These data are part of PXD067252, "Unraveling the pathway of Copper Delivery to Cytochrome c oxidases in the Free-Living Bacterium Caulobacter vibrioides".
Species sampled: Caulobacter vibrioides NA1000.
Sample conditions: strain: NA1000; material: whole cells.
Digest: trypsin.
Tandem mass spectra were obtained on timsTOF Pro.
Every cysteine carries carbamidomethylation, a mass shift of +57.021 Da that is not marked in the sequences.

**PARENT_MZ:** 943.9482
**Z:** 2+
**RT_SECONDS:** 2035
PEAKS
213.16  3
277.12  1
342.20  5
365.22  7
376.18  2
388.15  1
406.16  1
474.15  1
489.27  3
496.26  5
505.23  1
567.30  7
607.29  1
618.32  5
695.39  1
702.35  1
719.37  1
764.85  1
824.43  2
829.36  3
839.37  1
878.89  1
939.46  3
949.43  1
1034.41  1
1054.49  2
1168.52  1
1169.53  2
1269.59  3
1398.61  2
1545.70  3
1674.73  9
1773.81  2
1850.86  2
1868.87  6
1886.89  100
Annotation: y_3 +FAK 365.22 | y_4 +M 496.26 | y_5 +A 567.30 | y_6 +K 695.39 | y_7 +E 824.43 | y_8 +D 939.46 | y_9 +D 1054.49 | y_10 +N 1168.52 | y_11 +T 1269.59 | y_12 +E 1398.61 | y_13 +F 1545.70 | y_14 +E 1674.73 | y_15 +V 1773.81 | b_2 +IV 213.16 | b_3 +E 342.20 | b_4 +F 489.27 | b_5 +E 618.32 | b_6 +T 719.37 | y_14-NH3^2 829.36 | y_15-NH3^2 878.89 | precursor 1886.89 | int EFE-H2O 388.15 | int EFE 406.16 | int NDDE 474.15 | int VEFE 505.23
First choice: IVEFETNDDEKAMFAK
Reliability: 0.99
Molecular formula: C83H127N19O29S
Precursor error: +2.7 ppm
Explained intensity: 90%
Backbone bonds with an ion: 13 of 15
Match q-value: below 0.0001
Taxon: Caulobacter vibrioides
Observed mass: 1885.882 Da